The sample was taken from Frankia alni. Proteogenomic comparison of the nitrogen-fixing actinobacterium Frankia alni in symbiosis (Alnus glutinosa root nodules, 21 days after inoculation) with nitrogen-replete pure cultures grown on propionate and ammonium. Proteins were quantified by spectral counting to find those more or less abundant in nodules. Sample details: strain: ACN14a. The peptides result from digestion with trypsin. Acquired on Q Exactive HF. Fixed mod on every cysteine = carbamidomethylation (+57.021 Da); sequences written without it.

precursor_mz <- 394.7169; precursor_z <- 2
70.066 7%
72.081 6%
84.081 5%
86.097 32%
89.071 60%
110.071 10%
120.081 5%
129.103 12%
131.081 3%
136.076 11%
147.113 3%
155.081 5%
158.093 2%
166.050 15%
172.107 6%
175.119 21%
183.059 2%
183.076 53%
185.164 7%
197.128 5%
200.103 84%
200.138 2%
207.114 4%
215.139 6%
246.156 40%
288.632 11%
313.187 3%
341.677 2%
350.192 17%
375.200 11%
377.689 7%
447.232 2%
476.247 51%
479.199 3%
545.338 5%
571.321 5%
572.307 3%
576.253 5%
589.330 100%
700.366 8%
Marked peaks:
  175.119 y1
  246.156 y2
  375.200 y3
  476.247 y4
  589.330 y5
  200.103 b2
  313.187 b3
  158.093 y1-NH3
  571.321 y5-H2O
  572.307 y5-NH3
  700.366 y6-NH3
  350.192 y6-H2O²⁺
  183.076 b2-NH3
  172.107 a2
  197.128 LT-H2O internal
  215.139 LT internal
  86.097 imm L/I
Best match: AQLTEAR, probability 0.95
Molecular formula: C32H57N11O12; Bond coverage: 5 of 6; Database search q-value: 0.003; Measured neutral mass: 787.419 Da; Residues the ladder does not order: A1-Q2